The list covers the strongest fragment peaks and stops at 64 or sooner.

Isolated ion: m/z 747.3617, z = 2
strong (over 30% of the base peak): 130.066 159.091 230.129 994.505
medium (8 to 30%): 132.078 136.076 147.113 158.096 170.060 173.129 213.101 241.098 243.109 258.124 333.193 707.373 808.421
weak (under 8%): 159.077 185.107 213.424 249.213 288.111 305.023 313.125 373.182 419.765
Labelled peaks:
| m/z | ion |
|---|---|
| 159.091 | Imm-W |
| 994.505 | y8 |
| 230.129 | a2 |
| 808.421 | y7 |
| 333.193 | y2 |
| 258.124 | b2 |
| 243.109 | internal-NQ |
| 147.113 | y1 |
| 707.373 | y6 |
Candidate peptides:
1) WANQWTSSSLWK	near certain, 99%
Modifications: none
Calculated mass: 1492.7099 Da
Precursor error: -0.7 ppm
Protein's organism: Bacillus subtilis
Observed mass: 1492.709 Da
Stretches of unproven order: W1-A2, N3-Q4, S7-L10

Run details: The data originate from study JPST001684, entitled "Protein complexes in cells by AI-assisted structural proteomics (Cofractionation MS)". Derived from Bacillus subtilis subsp. subtilis str. 168. For digestion, trypsin was used. Data were collected on Q Exactive.